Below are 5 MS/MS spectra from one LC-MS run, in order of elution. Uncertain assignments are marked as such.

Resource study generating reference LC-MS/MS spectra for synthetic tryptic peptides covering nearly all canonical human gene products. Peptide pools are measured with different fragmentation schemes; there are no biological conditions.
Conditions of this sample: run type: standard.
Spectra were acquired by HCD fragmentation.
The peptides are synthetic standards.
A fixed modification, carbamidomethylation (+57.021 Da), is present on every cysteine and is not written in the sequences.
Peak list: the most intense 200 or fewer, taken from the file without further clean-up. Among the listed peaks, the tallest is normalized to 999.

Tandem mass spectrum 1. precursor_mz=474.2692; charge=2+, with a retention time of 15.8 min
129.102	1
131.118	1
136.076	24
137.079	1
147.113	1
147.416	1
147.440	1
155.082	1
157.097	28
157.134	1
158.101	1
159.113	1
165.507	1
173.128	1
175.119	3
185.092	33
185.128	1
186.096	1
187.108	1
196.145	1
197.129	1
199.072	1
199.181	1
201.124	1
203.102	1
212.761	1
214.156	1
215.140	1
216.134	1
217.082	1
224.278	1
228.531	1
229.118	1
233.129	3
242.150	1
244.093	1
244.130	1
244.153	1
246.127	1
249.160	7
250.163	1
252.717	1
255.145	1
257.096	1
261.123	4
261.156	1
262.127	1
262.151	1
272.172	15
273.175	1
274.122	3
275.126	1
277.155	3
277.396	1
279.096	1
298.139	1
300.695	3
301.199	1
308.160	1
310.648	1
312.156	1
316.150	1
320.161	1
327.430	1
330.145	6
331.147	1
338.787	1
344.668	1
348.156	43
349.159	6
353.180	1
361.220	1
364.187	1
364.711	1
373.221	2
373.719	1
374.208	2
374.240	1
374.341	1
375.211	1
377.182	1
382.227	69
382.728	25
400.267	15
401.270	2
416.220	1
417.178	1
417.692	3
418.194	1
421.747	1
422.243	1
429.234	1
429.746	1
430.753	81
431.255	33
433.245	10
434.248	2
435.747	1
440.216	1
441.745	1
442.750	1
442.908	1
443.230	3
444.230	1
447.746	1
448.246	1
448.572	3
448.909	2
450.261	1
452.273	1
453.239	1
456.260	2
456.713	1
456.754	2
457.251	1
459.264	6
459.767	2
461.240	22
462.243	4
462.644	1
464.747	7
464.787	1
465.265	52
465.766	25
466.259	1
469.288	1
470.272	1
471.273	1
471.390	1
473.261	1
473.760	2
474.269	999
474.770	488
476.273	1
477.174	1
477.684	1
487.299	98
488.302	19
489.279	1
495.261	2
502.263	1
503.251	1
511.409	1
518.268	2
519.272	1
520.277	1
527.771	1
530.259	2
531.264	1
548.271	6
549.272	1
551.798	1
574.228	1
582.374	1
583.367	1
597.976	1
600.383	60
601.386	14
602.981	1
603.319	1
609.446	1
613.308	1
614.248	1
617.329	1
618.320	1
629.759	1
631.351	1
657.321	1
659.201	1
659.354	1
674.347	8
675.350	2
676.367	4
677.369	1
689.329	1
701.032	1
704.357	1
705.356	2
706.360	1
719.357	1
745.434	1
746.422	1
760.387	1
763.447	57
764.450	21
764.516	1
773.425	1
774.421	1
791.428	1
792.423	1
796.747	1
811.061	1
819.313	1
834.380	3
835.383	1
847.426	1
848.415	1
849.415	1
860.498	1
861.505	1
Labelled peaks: y1 +R (175.119), y2 +P (272.172), y3 +K (400.267), y4 +S (487.299), y4 2+ (244.153), y5 +L (600.383), y5 2+ (300.695), y6 +Y (763.447), y6 2+ (382.227), y7 +P (860.498), y7 2+ (430.753), b2 +SP (185.092), b3 +Y (348.156), b4 +L (461.240), b5 +S (548.271), b6 +K (676.367), b7 +P (773.425), y2-NH3 (255.145), y4-H2O (469.288), y4-NH3 (470.272), y5-H2O (582.374), y6-H2O (745.434), y6-NH3 (746.422), y6-H2O 2+ (373.221), y7-H2O 2+ (421.747), y7-NH3 2+ (422.243), b3-H2O (330.145), b4-H2O (443.230), b5-H2O (530.259), a2 (157.097), a3 (320.161), a4 (433.245), a5 (520.277), prec-H2O 2+ (465.265), prec 2+ (474.269), int(LS-CO) (173.128), int(LS) (201.124), int(SK) (216.134), int(PY-CO) (233.129), int(YL-CO) (249.160), int(PY) (261.123), int(YL) (277.155), int(YLS) (364.187), int(PYL) (374.208), immonium Y (136.076), immonium Y isotope (137.079), a2 isotope (158.101), b2 isotope (186.096), int(YL-CO) isotope (250.163), int(PY) isotope (262.127), y2 isotope (273.175), y5 2+ isotope (301.199), b3-H2O isotope (331.147), b3 isotope (349.159), int(PYL) isotope (375.211), y6 2+ isotope (382.728), y3 isotope (401.270), y7 2+ isotope (431.255), a4 isotope (434.248), b4-H2O isotope (444.230), b4 isotope (462.243), prec-H2O 2+ isotope (465.766), y4-NH3 isotope (471.273), prec 2+ isotope (474.770), y4 isotope (488.302), b5-H2O isotope (531.264), b5 isotope (549.272), y5 isotope (601.386), b6 isotope (677.369), y6 isotope (764.450), y7 isotope (861.505)
Peptide call: SPYLSKPR (prob. 0.99)

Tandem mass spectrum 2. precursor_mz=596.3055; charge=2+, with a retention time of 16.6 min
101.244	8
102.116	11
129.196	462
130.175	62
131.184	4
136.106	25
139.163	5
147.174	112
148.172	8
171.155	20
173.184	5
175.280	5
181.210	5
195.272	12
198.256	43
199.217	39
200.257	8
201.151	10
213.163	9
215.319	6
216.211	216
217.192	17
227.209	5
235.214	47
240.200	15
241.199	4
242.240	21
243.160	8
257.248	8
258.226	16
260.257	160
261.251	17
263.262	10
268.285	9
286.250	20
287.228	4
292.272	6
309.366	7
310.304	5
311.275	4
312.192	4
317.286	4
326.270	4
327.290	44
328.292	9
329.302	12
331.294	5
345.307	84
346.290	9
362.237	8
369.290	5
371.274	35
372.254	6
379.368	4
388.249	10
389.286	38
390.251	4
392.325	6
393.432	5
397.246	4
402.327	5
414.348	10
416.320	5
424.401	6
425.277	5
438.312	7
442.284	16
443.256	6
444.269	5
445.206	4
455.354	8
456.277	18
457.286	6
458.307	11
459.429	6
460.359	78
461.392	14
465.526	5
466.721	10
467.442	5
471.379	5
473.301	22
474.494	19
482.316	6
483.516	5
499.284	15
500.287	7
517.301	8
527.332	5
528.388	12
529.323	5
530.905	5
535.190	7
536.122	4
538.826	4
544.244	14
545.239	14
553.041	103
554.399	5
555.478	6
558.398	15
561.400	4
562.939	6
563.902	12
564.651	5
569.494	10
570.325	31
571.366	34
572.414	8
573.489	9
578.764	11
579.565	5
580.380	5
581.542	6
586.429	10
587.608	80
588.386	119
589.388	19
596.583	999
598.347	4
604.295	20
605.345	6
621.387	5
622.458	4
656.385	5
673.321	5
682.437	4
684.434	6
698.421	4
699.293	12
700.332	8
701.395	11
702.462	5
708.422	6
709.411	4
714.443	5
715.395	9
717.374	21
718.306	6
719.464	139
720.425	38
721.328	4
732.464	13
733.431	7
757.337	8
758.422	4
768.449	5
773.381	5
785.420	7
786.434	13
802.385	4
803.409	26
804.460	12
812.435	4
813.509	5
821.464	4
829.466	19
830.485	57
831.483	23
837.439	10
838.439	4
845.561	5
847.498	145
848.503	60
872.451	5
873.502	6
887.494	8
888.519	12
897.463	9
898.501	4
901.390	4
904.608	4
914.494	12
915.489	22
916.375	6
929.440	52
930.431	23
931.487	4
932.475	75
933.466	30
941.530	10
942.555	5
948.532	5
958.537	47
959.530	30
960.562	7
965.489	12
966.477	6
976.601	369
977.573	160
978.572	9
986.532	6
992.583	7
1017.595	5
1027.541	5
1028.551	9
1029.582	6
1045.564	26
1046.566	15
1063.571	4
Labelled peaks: y4-NH3 (443.256), y5-H2O (570.325)
Peptide call: SKEQMQAELK (prob. 0.60); else another sequence or form (prob. 0.40)

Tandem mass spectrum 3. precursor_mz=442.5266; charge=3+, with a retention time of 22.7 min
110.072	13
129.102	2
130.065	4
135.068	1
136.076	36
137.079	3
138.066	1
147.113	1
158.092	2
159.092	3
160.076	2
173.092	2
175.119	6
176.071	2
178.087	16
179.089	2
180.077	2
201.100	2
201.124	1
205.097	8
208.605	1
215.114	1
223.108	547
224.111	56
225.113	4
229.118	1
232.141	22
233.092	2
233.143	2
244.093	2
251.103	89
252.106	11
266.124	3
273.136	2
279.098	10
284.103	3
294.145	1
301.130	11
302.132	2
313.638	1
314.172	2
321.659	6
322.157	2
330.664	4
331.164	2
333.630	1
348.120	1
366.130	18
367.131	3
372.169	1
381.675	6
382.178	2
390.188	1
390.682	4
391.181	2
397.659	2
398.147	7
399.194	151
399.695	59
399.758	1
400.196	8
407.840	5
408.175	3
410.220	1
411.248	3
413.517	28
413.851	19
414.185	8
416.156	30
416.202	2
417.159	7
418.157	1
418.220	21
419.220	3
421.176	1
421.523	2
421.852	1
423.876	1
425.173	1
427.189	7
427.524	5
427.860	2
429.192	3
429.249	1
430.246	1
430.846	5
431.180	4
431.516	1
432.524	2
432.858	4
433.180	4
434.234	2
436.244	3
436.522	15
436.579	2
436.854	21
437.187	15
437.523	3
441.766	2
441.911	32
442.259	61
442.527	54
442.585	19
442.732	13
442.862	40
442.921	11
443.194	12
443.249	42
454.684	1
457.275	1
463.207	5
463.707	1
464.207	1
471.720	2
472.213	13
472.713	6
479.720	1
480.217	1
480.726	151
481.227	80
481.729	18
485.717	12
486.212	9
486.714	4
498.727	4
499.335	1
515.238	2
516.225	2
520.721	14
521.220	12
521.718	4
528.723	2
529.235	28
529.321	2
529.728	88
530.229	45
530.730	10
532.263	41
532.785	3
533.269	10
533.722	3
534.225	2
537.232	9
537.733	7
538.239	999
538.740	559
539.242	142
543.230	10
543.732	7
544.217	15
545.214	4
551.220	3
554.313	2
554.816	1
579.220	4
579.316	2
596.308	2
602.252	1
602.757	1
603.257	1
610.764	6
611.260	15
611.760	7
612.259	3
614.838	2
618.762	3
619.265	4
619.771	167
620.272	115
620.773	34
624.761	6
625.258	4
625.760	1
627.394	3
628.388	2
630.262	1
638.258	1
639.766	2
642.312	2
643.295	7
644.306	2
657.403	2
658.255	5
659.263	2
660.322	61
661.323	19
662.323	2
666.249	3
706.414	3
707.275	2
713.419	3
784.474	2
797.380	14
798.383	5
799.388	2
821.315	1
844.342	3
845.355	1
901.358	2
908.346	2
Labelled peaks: y1 +R (175.119), y2 +G (232.141), y3 +W (418.220), y4 +N (532.263), y5 +Q (660.322), y5 2+ (330.664), y6 +H (797.380), y6 2+ (399.194), y7 2+ +Y (480.726), y8 2+ +D (538.239), y9 2+ +Y (619.771), y9 3+ (413.517), b2 +SY (251.103), b3 +D (366.130), b5 +YH (666.249), b5 2+ (333.630), b6 2+ +Q (397.659), b7 +N (908.346), b7 2+ (454.684), y1-NH3 (158.092), y2-NH3 (215.114), y3-NH3 2+ (201.100), y4-NH3 (515.238), y5-NH3 (643.295), y6-NH3 2+ (390.682), y7-NH3 2+ (472.213), y8-H2O 2+ (529.235), y8-NH3 2+ (529.728), y9-H2O 2+ (610.764), y9-NH3 2+ (611.260), b2-H2O (233.092), b3-H2O (348.120), a2 (223.108), a5 (638.258), prec-H2O 3+ (436.522), prec-NH3 3+ (436.854), prec 3+ (442.527), int(HQ) (266.124), int(YH-CO) (273.136), int(YD) (279.098), int(YH) (301.130), int(DYH) (416.156), int(YHQ) (429.192), int(QNWG) (486.212), int(YHQN) (543.230), int(DYHQ) (544.217), int(YDYH) (579.220), immonium H (110.072), immonium Y (136.076), immonium W (159.092), immonium Y isotope (137.079), a2 isotope (224.111), a2 2nd isotope (225.113), y2 isotope (233.143), b2 isotope (252.106), int(YH) isotope (302.132), y5 2+ isotope (331.164), b3 isotope (367.131), y6-NH3 2+ isotope (391.181), y6 2+ isotope (399.695), y6 2+ 2nd isotope (400.196), y9 3+ isotope (413.851), y9 3+ 2nd isotope (414.185), int(DYH) isotope (417.159), y3 isotope (419.220), prec-NH3 3+ isotope (437.187), prec-NH3 3+ 2nd isotope (437.523), prec 3+ isotope (442.862), prec 3+ 2nd isotope (443.194), y7-NH3 2+ isotope (472.713), y7 2+ isotope (481.227), y7 2+ 2nd isotope (481.729), y8-NH3 2+ isotope (530.229), y8-NH3 2+ 2nd isotope (530.730), y4 isotope (533.269), y8 2+ isotope (538.740), y8 2+ 2nd isotope (539.242), y9-NH3 2+ isotope (611.760), y9-NH3 2+ 2nd isotope (612.259), y9 2+ isotope (620.272), y9 2+ 2nd isotope (620.773), y5 isotope (661.323), y5 2nd isotope (662.323), y6 isotope (798.383), y6 2nd isotope (799.388)
Peptide call: SYDYHQNWGR (prob. 0.99)

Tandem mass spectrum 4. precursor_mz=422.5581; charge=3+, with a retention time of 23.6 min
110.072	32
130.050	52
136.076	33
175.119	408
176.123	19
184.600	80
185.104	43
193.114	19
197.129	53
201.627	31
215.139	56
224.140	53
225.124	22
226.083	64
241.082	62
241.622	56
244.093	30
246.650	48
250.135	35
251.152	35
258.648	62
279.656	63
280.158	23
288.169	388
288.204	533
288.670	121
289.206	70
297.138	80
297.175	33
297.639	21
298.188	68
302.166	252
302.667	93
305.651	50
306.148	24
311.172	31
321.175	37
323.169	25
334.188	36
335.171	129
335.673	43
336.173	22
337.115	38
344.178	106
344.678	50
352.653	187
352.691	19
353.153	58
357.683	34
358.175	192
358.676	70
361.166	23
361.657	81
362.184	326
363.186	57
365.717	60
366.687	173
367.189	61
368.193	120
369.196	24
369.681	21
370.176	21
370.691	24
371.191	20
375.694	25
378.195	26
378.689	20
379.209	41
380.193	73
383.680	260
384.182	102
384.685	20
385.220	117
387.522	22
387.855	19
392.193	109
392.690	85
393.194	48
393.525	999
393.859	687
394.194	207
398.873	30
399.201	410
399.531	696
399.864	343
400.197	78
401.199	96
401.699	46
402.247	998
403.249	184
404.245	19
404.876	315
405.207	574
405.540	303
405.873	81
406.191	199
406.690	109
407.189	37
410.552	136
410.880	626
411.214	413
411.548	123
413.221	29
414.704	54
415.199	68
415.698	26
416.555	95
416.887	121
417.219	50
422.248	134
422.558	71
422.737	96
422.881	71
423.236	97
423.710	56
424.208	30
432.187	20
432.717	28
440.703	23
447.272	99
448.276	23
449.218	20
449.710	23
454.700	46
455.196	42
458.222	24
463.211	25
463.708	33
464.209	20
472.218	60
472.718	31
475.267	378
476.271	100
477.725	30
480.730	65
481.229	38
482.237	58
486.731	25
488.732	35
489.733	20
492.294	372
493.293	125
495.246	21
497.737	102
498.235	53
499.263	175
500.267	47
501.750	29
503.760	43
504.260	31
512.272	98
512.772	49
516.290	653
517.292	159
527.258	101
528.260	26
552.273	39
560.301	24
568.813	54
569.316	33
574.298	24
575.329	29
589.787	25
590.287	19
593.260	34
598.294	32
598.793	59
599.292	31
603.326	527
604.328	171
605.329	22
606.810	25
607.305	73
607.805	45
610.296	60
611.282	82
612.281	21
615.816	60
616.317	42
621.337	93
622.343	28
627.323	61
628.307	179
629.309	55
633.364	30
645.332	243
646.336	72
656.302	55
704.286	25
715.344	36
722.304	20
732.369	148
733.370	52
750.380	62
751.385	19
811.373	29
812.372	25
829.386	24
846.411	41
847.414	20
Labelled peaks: y1 +R (175.119), y2 +I (288.204), y3 +N (402.247), y3 2+ (201.627), y4 +N (516.290), y4 2+ (258.648), y5 +E (645.332), y5 2+ (323.169), y8 2+ +HLQ (512.272), y9 2+ +L (568.813), b3 +ELH (380.193), b5 +LQ (621.337), b5 2+ (311.172), b6 +E (750.380), b6 2+ (375.694), b7 2+ +N (432.717), y3-NH3 (385.220), y3-NH3 2+ (193.114), y4-NH3 (499.263), y4-NH3 2+ (250.135), y5-H2O (627.323), y5-NH3 (628.307), y6-H2O 2+ (378.195), y6-NH3 2+ (378.689), y8-NH3 2+ (503.760), y9-NH3 2+ (560.301), b2-H2O (225.124), b3-H2O (362.184), b4-H2O (475.267), b5-H2O (603.326), b5-H2O 2+ (302.166), b6-H2O (732.369), b6-H2O 2+ (366.687), b7-H2O (846.411), b8-H2O 2+ (480.730), a2 (215.139), prec-H2O 3+ (416.555), prec-NH3 3+ (416.887), prec 3+ (422.558), int(EN-H2O) (226.083), int(EN) (244.093), int(LH) (251.152), int(LQE) (371.191), int(HLQ) (379.209), int(LHLQ) (492.294), immonium H (110.072), y1 isotope (176.123), y2 isotope (289.206), b5-H2O 2+ isotope (302.667), b3-H2O isotope (363.186), b6-H2O 2+ isotope (367.189), y3 isotope (403.249), prec-NH3 3+ isotope (417.219), b4-H2O isotope (476.271), b8-H2O 2+ isotope (481.229), int(LHLQ) isotope (493.293), y4-NH3 isotope (500.267), y8-NH3 2+ isotope (504.260), y8 2+ isotope (512.772), y4 isotope (517.292), y9 2+ isotope (569.316), b5-H2O isotope (604.328), b5-H2O 2nd isotope (605.329), b5 isotope (622.343), y5-NH3 isotope (629.309), y5 isotope (646.336), b6-H2O isotope (733.370), b6 isotope (751.385), b7-H2O isotope (847.414)
Peptide call: ELHLQENNIR (prob. 0.99)

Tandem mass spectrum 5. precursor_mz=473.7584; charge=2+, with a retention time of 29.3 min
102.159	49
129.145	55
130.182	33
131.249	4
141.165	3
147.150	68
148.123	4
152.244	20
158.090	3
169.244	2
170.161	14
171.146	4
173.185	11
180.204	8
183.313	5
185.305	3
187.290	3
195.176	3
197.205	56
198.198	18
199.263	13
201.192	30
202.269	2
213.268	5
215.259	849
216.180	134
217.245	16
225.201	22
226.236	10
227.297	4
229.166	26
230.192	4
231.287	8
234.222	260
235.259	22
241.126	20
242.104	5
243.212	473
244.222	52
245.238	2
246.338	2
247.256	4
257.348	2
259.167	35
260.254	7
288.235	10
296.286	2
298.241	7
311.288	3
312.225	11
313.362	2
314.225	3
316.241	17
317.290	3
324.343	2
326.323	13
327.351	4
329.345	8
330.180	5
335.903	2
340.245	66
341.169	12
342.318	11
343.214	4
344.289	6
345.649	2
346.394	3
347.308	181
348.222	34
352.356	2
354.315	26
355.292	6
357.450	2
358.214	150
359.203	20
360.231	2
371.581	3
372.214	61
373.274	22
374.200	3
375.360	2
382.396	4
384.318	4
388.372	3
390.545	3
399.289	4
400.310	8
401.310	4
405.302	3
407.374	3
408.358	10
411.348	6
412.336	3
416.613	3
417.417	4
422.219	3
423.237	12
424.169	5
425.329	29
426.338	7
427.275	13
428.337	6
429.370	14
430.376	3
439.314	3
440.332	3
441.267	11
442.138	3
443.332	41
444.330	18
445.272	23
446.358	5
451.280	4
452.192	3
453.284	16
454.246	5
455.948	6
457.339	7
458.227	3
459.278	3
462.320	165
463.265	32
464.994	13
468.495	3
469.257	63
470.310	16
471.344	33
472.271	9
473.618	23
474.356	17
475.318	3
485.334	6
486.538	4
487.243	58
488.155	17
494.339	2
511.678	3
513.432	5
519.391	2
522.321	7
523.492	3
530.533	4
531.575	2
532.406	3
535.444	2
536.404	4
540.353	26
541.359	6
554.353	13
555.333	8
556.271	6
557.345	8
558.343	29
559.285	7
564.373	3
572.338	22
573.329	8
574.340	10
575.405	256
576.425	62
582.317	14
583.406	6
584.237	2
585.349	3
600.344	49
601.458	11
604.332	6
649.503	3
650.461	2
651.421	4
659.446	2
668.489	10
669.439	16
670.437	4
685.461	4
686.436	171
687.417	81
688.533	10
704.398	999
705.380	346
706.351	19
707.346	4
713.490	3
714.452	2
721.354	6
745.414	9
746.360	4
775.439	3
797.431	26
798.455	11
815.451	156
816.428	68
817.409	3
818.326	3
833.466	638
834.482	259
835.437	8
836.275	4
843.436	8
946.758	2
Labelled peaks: none made
Peptide call: LEELDISK (prob. 0.60); else another sequence or form (prob. 0.40)